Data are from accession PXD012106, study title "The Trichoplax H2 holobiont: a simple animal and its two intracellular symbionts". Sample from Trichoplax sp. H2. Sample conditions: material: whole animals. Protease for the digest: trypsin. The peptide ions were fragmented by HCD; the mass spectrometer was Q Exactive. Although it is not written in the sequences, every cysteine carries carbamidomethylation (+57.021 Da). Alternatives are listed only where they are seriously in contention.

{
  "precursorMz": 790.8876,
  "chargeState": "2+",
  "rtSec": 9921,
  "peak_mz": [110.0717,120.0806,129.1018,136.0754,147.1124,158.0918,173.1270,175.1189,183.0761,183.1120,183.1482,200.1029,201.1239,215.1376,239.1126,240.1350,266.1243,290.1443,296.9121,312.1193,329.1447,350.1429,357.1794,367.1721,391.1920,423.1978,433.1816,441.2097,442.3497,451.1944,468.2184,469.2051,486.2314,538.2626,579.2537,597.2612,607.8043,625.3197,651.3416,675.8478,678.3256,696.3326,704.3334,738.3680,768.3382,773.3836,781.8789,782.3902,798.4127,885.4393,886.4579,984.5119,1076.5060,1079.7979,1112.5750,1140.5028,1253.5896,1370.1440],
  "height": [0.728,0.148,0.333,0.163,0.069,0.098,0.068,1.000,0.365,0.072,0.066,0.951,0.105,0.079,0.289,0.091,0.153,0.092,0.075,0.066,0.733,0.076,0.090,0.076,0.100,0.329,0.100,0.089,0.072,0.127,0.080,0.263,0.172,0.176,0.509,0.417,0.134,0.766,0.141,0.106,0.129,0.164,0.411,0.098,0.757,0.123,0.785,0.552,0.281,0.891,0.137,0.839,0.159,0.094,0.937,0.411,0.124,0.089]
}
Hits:
  ETTHQVSFLFTDR [99%]
Modified residues: none
Chemical formula: C70H105N19O23
Calculated mass: 1579.7631 Da
Share of listed intensity explained: 57%
Protein match: Catalase (TRIADDRAFT_63434, B3SC13)
Location: 189-201
Assigned peaks: 110.0717 = Imm-H, 120.0806 = Imm-F, 158.0918 = y1-NH3, 175.1189 = y1, 239.1126 = internal TH, 266.1243 = internal HQ, 290.1443 = y2, 367.1721 = internal THQ, 391.1920 = y3, 441.2097 = a4, 451.1944 = b4-H2O, 468.2184 = internal TTHQ, 469.2051 = b4, 538.2626 = y4, 579.2537 = b5-H2O, 597.2612 = b5, 625.3197 = y10 2+, 651.3416 = y5, 675.8478 = y11 2+, 678.3256 = b6-H2O, 696.3326 = b6, 781.8789 = prec-H2O 2+, 798.4127 = y6, 885.4393 = y7, 984.5119 = y8, 1112.5750 = y9
Likely co-fragmented peptide: AQEISGLDPDYAM(ox)R, charge 2, m/z 791.36; its peaks: 200.1029 = b2, 329.1447 = b3, 768.3382 = y6, 1140.5028 = y10, 1253.5896 = y11